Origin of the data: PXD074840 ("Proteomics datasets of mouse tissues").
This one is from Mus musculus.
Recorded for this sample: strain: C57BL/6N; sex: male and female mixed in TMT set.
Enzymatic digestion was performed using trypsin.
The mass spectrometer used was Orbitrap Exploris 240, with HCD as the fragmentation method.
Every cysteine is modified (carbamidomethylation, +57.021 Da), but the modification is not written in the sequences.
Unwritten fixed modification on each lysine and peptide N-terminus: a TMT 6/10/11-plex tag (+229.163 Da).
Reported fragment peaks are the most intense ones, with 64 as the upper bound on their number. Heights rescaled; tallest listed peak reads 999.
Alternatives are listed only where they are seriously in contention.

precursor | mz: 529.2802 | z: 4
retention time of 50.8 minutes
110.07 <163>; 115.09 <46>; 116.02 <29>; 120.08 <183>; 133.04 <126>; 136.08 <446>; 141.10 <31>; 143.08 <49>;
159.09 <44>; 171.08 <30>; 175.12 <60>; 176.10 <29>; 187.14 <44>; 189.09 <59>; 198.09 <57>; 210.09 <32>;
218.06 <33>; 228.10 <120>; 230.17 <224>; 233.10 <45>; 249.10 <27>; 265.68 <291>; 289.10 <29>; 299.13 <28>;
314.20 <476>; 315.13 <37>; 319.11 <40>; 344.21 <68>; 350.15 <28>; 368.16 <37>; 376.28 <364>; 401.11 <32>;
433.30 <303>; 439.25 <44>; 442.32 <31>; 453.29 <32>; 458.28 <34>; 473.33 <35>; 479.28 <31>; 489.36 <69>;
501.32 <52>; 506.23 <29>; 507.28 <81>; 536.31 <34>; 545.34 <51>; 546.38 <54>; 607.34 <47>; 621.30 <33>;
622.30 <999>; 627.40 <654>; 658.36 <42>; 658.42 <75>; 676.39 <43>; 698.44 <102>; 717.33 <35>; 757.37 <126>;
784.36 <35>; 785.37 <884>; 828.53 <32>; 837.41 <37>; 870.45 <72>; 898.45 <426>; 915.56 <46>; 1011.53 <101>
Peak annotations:
| m/z | ion |
|---|---|
| 133.04 | imm. C(cam) |
| 136.08 | imm. Y |
| 171.08 | int. ST-H2O |
| 189.09 | int. ST |
| 218.06 | int. GC |
| 230.17 | tag ion |
| 265.68 | y3++ |
| 289.10 | int. GCA |
| 314.20 | y4++ |
| 319.11 | int. TGC |
| 344.21 | b1 |
| 376.28 | y1 |
| 433.30 | y2 |
| 479.28 | a2 |
| 507.28 | b2 |
| 622.30 | b3 |
| 627.40 | y4 |
| 698.44 | y5 |
| 757.37 | a4 |
| 785.37 | b4 |
| 870.45 | a5 |
| 898.45 | b5 |
| 1011.53 | b6 |
Interpretation: NYDYILSTGCAPPGK (very strong, 99%)
PTMs: only the fixed ones
Intensity explained: 75%
Bonds covered: 11 of 14
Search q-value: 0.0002
Neutral mass: 2113.092 Da